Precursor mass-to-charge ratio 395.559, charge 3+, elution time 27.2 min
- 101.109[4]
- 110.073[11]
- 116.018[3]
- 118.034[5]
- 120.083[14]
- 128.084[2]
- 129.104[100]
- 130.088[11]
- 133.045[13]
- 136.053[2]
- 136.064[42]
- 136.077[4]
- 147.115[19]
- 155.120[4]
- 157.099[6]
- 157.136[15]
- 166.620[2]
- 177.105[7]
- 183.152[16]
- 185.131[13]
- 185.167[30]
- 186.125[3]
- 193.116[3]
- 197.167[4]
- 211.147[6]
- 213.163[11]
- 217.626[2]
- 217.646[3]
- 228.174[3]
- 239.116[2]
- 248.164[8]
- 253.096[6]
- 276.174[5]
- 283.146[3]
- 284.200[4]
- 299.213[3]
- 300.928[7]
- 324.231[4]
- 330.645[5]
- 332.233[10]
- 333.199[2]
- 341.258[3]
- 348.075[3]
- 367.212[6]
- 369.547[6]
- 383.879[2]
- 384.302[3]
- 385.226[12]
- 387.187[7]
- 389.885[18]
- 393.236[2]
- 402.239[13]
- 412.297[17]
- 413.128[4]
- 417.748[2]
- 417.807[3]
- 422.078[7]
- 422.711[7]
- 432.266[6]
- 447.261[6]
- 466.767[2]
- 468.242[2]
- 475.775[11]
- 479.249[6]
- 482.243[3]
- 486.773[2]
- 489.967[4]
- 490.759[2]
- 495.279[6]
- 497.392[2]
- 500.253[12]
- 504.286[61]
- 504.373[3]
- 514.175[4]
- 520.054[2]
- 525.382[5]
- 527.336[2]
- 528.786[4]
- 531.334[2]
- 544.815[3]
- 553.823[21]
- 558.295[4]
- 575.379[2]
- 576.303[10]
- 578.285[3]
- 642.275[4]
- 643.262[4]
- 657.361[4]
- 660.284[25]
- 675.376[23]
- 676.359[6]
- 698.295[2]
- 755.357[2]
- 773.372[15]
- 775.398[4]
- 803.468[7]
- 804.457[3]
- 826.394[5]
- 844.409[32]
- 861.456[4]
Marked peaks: 147.115 is y1 | 248.164 is y2 | 385.226 is y3 | 193.116 is y3++ | 500.253 is y4 | 660.284 is y5 | 330.645 is y5++ | 773.372 is y6 | 387.187 is y6++ | 844.409 is y7 | 422.711 is y7++ | 479.249 is y8++ | 528.786 is y9++ | 228.174 is b2 | 341.258 is b3 | 412.297 is b4 | 525.382 is b5 | 129.104 is y1-H2O | 130.088 is y1-NH3 | 367.212 is y3-H2O | 482.243 is y4-H2O | 642.275 is y5-H2O | 643.262 is y5-NH3 | 755.357 is y6-H2O | 826.394 is y7-H2O | 211.147 is b2-NH3 | 324.231 is b3-NH3 | 101.109 is a1 | 384.302 is a4 | 389.885 is precursor-NH3+++ | 284.200 is int VIA | 413.128 is int C[Carbamidomethyl]DH | 514.175 is int C[Carbamidomethyl]DHT | 110.073 is imm H | 133.045 is imm C(cam)
Candidates:
  KVIALC[Carbamidomethyl]DHTK (almost certain)
Modifications: carbamidomethylation on C6; Molecular formula: C51H89N15O15S; Protein: DeoR/GlpR family DNA-binding transcription regulator (RAK27_07155, A0AAW9JT41); Order taken from the database: none

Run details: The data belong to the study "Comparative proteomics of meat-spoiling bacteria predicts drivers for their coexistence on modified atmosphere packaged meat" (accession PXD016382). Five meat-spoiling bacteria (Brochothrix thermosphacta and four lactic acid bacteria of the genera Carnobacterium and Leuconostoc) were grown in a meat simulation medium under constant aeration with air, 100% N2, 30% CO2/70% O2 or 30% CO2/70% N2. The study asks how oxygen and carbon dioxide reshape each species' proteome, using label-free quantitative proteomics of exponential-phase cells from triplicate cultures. Experimental condition: material: bacterial cells; medium: meat simulation medium; time: exponential growth phase. The proteins underwent trypsin digestion. Fragmentation was carried out by HCD, with Q Exactive HF-X as the instrument.